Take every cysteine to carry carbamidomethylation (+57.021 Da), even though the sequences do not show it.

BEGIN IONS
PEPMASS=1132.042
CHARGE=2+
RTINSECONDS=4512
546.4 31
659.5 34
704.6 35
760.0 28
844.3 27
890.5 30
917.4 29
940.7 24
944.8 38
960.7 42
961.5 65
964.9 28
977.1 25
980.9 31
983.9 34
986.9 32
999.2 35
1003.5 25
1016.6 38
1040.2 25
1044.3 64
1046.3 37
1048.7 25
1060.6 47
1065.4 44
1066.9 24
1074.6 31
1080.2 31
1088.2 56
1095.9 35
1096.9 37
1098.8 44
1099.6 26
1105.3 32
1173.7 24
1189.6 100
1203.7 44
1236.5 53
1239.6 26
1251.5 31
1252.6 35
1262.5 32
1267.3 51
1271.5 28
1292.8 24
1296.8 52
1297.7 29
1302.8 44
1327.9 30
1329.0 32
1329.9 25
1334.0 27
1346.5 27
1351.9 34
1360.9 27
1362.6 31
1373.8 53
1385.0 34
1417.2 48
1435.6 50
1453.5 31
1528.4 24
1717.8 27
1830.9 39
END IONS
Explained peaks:
1189.6,y_11+
961.5,b_9+
1373.8,y_13+
1060.6,y_10+
1203.7,b_11+
1302.8,y_12+
1830.9,b_17+
659.5,y_6+
1074.6,b_10+
546.4,y_5+
890.5,b_8+
1717.8,b_16+
Likeliest peptide: (+27.99)-FNVGTDDIAIEESNAIINDGK
Probability: 40%
Could also be: something unlisted (60%)

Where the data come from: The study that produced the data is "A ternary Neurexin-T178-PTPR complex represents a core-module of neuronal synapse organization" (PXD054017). The study's record names Mus musculus and Rattus norvegicus. The protease used was trypsin. The data were collected using CID fragmentation. Low-resolution MS/MS; allow 0.5 m/z on fragment masses.